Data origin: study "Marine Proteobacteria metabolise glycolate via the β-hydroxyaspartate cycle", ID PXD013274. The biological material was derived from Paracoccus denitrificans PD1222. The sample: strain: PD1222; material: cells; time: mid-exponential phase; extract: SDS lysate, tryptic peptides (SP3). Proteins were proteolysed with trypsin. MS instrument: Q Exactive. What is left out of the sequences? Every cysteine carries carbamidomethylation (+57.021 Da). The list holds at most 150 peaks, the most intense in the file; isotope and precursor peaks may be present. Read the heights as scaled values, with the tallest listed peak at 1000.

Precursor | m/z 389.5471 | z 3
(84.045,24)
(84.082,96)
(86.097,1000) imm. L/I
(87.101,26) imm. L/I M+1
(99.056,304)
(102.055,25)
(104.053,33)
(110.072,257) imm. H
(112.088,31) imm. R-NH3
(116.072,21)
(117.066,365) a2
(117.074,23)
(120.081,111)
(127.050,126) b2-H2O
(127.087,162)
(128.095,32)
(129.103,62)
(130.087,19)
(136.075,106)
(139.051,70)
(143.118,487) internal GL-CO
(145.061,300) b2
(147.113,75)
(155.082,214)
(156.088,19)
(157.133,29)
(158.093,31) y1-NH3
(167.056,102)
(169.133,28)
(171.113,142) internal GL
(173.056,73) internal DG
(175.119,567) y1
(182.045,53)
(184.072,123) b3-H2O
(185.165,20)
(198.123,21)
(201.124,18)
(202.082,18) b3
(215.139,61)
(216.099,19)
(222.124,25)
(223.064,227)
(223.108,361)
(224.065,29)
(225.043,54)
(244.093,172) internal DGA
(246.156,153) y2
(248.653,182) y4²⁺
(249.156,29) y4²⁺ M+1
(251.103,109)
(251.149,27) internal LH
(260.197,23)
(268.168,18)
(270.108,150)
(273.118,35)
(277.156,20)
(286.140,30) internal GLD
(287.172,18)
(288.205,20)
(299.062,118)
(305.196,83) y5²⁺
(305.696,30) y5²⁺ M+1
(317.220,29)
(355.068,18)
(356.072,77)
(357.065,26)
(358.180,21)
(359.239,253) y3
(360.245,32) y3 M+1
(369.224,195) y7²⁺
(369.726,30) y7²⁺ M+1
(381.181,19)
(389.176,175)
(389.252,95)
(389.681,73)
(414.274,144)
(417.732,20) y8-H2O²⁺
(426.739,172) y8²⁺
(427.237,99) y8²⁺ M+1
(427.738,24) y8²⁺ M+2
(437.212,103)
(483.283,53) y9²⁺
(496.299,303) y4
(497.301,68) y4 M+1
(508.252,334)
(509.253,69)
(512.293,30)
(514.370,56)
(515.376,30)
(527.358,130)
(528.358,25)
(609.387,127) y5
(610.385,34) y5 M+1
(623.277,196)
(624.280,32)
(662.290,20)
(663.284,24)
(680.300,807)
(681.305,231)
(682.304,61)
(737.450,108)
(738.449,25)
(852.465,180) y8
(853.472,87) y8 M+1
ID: GSGLDGALHLAR, probability 99%
Modifications: none
Chemical formula: C49H83N17O16
Theoretical neutral mass: 1165.6204 Da
Precursor mass error: -0.8 ppm
Intensity explained: 50%
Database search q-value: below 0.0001
From protein: ATPase, BadF/BadG/BcrA/BcrD type (Pden_2474, A1B4W7)
Protein's organism: Paracoccus denitrificans
Stretches of unproven order: G1-S2, G6-A7